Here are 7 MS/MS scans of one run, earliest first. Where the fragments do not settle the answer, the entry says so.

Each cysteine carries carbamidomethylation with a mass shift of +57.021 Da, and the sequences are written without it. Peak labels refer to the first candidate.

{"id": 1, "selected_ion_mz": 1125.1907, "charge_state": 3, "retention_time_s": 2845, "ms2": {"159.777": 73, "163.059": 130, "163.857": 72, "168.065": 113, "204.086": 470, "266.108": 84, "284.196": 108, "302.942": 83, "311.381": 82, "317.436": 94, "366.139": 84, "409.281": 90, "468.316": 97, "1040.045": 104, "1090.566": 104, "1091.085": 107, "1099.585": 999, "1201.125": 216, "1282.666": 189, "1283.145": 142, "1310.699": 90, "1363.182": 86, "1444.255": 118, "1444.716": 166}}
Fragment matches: none made
Peptide call: none found

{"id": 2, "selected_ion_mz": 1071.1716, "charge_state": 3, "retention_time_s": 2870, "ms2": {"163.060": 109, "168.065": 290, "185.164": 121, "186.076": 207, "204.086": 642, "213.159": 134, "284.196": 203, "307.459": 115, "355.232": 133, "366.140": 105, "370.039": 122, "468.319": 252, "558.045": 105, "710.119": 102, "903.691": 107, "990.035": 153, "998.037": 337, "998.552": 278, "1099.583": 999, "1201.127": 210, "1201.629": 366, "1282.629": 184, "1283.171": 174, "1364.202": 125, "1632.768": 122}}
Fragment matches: none made
Peptide call: none found

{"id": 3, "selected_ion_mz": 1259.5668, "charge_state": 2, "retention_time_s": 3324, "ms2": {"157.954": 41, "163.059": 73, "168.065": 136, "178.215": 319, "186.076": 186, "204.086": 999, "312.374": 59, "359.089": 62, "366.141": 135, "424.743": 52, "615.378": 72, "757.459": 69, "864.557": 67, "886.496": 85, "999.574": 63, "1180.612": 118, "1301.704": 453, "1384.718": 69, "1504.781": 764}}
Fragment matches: 615.38 y6, 757.46 y8, 886.50 y9, 999.57 y10, 168.07 HexNAc-2H2O, 186.08 HexNAc-H2O, 204.09 HexNAc, 366.14 HexHexNAc, 1301.70 Y0, 1504.78 Y1
Peptide call: N[Glycan:HexNAc2Hex5]STIEAANLAGLK [high, 90%]

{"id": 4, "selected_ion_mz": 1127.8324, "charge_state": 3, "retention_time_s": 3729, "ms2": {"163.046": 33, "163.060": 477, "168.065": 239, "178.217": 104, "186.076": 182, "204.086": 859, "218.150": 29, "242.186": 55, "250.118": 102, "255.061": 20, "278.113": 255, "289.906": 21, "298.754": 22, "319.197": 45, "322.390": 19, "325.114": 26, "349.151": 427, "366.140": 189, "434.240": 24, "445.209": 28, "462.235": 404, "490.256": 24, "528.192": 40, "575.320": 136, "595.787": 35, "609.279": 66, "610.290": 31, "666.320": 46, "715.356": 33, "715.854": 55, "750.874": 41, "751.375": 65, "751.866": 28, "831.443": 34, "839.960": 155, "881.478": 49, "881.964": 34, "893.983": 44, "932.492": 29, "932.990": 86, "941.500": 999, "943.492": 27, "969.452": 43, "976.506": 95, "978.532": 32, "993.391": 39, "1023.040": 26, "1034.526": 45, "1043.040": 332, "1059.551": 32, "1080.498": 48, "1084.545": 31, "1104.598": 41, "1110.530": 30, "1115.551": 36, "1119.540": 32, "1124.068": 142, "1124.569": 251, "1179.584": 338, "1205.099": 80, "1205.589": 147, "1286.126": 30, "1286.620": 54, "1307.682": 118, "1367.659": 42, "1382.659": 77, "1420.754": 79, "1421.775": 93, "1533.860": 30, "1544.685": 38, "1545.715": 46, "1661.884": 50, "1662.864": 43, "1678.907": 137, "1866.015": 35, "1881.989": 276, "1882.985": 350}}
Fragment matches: 218.15 y2, 319.20 y3, 976.51 y9, 1104.60 y10, 278.11 b2, 349.15 b3, 462.24 b4, 575.32 b5, 445.21 b4-NH3, 250.12 a2, 434.24 a4, 168.07 HexNAc-2H2O, 186.08 HexNAc-H2O, 204.09 HexNAc, 366.14 HexHexNAc, 528.19 Hex2HexNAc, 839.96 Y0++, 941.50 Y1++, 1043.04 Y2++, 1124.07 Y3++, 1205.10 Y4++, 1286.13 Y5++, 1678.91 Y0, 1881.99 Y1, 242.19 int(IK), 1124.57 Y3++ iso1, 1286.62 Y5++ iso1, 1882.99 Y1 iso1
Peptide call: NYAIIKPIGFN[Glycan:HexNAc2Hex8]ETAK [high, 90%]

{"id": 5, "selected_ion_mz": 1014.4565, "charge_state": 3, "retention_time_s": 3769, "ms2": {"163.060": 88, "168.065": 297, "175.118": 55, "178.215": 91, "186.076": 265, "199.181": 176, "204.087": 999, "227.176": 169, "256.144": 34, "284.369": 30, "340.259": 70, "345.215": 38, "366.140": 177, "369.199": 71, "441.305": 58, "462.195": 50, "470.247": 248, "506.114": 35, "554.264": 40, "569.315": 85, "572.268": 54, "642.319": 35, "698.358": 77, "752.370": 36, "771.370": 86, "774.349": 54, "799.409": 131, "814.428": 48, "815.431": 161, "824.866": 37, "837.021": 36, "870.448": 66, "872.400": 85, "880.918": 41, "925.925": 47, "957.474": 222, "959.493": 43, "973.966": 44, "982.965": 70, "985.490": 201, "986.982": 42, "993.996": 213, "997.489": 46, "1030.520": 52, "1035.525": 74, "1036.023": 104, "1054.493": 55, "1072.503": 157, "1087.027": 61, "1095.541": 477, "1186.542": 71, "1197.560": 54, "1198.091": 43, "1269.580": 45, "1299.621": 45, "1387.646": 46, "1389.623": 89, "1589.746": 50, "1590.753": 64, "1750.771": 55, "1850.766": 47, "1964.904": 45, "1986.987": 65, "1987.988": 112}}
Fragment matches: 175.12 y1, 369.20 y3, 470.25 y4, 569.32 y5, 698.36 y6, 799.41 y7, 870.45 y8, 957.47 y9, 1072.50 y10, 1186.54 y11, 1299.62 y12, 880.92 y16++, 227.18 b2, 340.26 b3, 441.31 b4, 1030.52 b9, 1054.49 y10-H2O, 872.40 y16-NH3++, 199.18 a2, 168.07 HexNAc-2H2O, 186.08 HexNAc-H2O, 204.09 HexNAc, 366.14 HexHexNAc, 994.00 Y0++, 1095.54 Y1++, 1986.99 Y0, 1987.99 Y0 iso1
Peptide call: ILLTCSLN[Glycan:HexNAc2Hex4]DSATEVTGHR [high, 90%]

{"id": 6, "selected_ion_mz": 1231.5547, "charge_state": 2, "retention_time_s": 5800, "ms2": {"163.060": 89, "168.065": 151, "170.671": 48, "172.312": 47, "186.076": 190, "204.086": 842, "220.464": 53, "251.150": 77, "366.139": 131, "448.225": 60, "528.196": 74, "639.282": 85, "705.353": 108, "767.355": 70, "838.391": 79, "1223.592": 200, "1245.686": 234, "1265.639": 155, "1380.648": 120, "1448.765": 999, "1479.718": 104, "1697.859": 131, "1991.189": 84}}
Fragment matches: 448.23 y3, 705.35 y6, 168.07 HexNAc-2H2O, 186.08 HexNAc-H2O, 204.09 HexNAc, 366.14 HexHexNAc, 528.20 Hex2HexNAc, 1245.69 Y0, 1448.77 Y1
Peptide call: VN[Glycan:HexNAc2Hex5]LTLGSIWDK [high, 90%]

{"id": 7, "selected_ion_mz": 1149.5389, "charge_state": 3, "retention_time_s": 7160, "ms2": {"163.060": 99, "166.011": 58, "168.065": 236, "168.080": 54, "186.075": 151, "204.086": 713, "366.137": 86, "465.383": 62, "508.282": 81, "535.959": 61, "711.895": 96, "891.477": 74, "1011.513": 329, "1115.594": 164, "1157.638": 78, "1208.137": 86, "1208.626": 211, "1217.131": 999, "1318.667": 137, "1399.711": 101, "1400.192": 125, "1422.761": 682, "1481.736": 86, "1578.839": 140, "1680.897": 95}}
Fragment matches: none made
Peptide call: unidentified

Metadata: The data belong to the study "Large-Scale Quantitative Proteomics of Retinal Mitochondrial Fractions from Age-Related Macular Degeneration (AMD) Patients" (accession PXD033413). Species: Homo sapiens. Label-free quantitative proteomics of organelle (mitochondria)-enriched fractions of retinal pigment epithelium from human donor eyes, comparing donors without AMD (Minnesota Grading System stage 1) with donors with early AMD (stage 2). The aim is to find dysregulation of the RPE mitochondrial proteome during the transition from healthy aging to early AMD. Experimental condition: material: retinal pigment epithelium, organelle-enriched fraction; clinical group: early AMD (Minnesota Grading System stage 2). The peptides result from digestion with trypsin. For these measurements the instrument was Orbitrap Fusion Lumos.